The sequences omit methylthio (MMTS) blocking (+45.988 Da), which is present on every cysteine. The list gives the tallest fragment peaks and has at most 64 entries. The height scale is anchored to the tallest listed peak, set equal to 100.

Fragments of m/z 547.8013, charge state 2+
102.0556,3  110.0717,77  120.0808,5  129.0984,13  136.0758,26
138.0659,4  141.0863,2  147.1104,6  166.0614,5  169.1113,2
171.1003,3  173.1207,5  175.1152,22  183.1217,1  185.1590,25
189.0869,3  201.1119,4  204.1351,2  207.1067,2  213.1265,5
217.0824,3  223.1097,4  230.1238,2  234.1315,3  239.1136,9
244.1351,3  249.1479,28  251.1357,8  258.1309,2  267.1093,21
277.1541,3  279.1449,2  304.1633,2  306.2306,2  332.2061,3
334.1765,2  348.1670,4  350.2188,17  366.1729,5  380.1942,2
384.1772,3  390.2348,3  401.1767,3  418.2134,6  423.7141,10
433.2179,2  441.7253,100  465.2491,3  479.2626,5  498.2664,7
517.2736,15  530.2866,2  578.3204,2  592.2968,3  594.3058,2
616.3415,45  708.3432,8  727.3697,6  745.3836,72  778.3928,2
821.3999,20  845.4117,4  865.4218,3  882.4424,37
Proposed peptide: VIHEVVNER
Confidence: firm, 99%
Modified residues: none; Chemical formula: C47H79N15O15; Mass error: +0.0 ppm; Explained intensity: 61%; Protein: DNA topoisomerase 2-beta (TOP2B, O42131); Neutral mass: 1093.588 Da; Order not fixed by the main ion series: V6-N7, E8-R9
Interpreted peaks:
304.16  y2
517.27  y4
616.34  y5
745.38  y6
882.44  y7
441.73  y7^2+
498.27  y8^2+
350.22  b3
479.26  b4
401.18  y3-NH3
727.37  y6-H2O
865.42  y7-NH3
332.21  b3-H2O
239.11  internal HE-CO
267.11  internal HE
380.19  internal IHE
465.25  internal HEVV
102.06  imm(E)
110.07  imm(H)

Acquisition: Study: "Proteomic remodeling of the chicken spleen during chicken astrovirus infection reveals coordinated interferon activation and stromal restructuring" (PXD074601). Derived from Gallus gallus. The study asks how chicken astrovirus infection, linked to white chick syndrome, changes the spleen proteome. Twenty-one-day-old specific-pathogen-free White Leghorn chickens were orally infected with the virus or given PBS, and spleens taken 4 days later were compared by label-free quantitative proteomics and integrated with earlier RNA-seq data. Experimental condition: strain: specific-pathogen-free White Leghorn; material: spleen; time: 4 days post-infection. Protease used: trypsin. Instrument of acquisition: Q Exactive.